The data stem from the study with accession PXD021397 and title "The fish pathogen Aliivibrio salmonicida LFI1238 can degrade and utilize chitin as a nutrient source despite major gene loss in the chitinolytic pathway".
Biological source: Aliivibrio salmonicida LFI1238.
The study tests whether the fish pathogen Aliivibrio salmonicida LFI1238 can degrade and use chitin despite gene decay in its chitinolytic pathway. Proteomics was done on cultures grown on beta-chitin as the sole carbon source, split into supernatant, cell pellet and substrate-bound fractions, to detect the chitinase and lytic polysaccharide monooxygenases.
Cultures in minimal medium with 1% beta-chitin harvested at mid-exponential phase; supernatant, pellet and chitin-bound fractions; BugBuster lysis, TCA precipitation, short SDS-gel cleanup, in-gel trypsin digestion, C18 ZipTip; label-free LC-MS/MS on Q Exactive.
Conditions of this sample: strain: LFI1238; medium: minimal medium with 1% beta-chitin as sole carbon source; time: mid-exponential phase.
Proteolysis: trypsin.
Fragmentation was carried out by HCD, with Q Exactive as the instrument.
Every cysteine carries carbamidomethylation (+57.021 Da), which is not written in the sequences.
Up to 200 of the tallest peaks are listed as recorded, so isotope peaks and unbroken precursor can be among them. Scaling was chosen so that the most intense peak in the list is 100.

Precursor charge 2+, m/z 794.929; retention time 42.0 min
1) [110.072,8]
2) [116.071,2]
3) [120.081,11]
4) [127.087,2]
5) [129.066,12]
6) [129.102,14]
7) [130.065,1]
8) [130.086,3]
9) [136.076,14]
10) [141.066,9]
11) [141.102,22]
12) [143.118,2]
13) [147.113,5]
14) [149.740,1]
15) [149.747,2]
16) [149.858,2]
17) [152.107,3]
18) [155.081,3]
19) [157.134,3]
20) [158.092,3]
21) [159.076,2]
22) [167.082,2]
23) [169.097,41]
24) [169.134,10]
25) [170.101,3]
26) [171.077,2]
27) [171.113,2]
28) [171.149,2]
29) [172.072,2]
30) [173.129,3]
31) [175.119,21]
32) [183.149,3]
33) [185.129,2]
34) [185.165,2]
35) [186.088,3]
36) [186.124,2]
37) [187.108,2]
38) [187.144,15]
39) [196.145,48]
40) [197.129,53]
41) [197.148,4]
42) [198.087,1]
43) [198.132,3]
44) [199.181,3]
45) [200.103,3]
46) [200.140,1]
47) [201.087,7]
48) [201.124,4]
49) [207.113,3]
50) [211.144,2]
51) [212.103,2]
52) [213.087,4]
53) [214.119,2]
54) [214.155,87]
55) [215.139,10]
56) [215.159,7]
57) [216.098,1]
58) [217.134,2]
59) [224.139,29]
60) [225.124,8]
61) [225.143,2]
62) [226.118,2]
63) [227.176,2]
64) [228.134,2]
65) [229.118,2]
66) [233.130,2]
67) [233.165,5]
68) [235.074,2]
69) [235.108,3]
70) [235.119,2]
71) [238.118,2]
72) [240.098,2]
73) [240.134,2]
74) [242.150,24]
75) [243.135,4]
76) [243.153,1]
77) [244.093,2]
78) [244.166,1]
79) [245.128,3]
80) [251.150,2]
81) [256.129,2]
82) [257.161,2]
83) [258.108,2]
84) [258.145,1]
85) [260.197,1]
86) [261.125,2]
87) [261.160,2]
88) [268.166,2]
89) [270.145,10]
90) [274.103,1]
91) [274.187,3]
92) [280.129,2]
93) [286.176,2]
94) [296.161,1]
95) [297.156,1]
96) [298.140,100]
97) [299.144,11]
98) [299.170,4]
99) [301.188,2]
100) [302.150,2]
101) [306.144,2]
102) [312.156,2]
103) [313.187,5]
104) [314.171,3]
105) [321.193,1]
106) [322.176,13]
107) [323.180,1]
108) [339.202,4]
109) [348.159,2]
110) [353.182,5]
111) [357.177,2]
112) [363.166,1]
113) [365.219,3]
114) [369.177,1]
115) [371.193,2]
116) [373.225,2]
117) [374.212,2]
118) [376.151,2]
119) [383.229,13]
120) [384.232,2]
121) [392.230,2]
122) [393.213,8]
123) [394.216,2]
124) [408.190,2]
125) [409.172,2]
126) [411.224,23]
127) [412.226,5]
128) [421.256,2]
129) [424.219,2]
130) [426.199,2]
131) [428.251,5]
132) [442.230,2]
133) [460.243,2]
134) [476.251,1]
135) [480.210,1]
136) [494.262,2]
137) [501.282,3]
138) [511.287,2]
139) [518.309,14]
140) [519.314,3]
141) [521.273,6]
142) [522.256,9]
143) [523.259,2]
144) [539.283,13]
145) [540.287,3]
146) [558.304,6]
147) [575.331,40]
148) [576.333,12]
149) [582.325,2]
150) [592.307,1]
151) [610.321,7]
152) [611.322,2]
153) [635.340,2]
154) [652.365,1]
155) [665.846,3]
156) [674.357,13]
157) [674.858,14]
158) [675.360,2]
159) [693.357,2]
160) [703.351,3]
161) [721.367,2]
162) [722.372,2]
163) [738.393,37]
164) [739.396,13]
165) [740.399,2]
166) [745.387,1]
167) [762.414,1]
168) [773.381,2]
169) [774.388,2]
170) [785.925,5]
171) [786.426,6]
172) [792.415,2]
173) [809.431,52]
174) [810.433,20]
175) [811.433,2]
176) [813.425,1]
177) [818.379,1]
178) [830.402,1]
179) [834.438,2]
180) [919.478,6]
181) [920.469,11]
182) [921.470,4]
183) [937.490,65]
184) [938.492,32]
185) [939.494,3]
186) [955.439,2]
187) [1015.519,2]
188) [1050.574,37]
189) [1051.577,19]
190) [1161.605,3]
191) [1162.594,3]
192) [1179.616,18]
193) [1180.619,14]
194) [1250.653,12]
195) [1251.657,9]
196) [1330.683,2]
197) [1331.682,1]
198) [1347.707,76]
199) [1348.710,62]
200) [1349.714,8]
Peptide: QLPAEIQAYGPFVR, almost certain
Mods: none
Backbone bonds with an ion: 12 of 13
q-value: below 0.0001
Protein: Lipoprotein, may be involved in cell division (VSAL_II0640, B6ERR0)
Protein positions: 155-168
Species: Aliivibrio salmonicida
Measured neutral mass: 1587.843 Da
Order not fixed by the main ion series: Q1-L2
Fragment ions:
- 175.12: y1
- 274.19: y2
- 421.26: y3
- 518.31: y4
- 575.33: y5
- 738.39: y6
- 809.43: y7
- 937.49: y8
- 1050.57: y9
- 1179.62: y10
- 1250.65: y11
- 1347.71: y12
- 674.36: y12(2+)
- 242.15: b2
- 339.20: b3
- 539.28: b5
- 652.37: b6
- 158.09: y1-NH3
- 257.16: y2-NH3
- 501.28: y4-NH3
- 558.30: y5-NH3
- 721.37: y6-NH3
- 920.47: y8-NH3
- 1161.61: y10-H2O
- 1162.59: y10-NH3
- 1330.68: y12-NH3
- 665.85: y12-NH3(2+)
- 224.14: b2-H2O
- 225.12: b2-NH3
- 321.19: b3-H2O
- 322.18: b3-NH3
- 392.23: b4-H2O
- 393.21: b4-NH3
- 521.27: b5-H2O
- 522.26: b5-NH3
- 635.34: b6-NH3
- 762.41: b7-H2O
- 834.44: b8-NH3
- 214.16: a2
- 511.29: a5
- 785.93: parent-H2O(2+)
- 127.09: int(GP-CO)
- 141.10: int(PA-CO)
- 155.08: int(GP)
- 169.10: int(PA)
- 183.15: int(LP-CO)
- 200.10: int(QA)
- 201.09: int(AE)
- 207.11: int(AY-CO)
- 211.14: int(LP)
- 215.14: int(EI-CO)
- 217.13: int(PF-CO)
- 235.11: int(AY)
- 243.14: int(EI)
- 245.13: int(PF)
- 280.13: int(PAE-H2O)
- 296.16: int(AEI-H2O)
- 298.14: int(PAE)
- 302.15: int(GPF)
- 313.19: int(IQA)
- 314.17: int(AEI)
- 353.18: int(EIQ-H2O)
- 363.17: int(QAY)
- 371.19: int(EIQ)
- 411.22: int(LPAE)
- 442.23: int(AEIQ)
- 476.25: int(IQAY)
- 610.32: int(PAEIQA)
- 120.08: Imm-F
- 136.08: Imm-Y
- 170.10: int(PA) isotope
- 215.16: a2 isotope
- 225.14: b2-H2O isotope
- 243.15: b2 isotope
- 299.14: int(PAE) isotope
- 323.18: b3-NH3 isotope
- 394.22: b4-NH3 isotope
- 412.23: int(LPAE) isotope
- 519.31: y4 isotope
- 523.26: b5-NH3 isotope
- 540.29: b5 isotope
- 576.33: y5 isotope
- 611.32: int(PAEIQA) isotope
- 674.86: y12(2+) isotope
- 675.36: y12(2+) 2nd isotope
- 722.37: y6-NH3 isotope
- 739.40: y6 isotope
- 740.40: y6 2nd isotope
- 786.43: parent-H2O(2+) isotope
- 810.43: y7 isotope
- 811.43: y7 2nd isotope
- 921.47: y8-NH3 isotope
- 938.49: y8 isotope
- 939.49: y8 2nd isotope
- 1051.58: y9 isotope
- 1180.62: y10 isotope
- 1251.66: y11 isotope
- 1331.68: y12-NH3 isotope
- 1348.71: y12 isotope
- 1349.71: y12 2nd isotope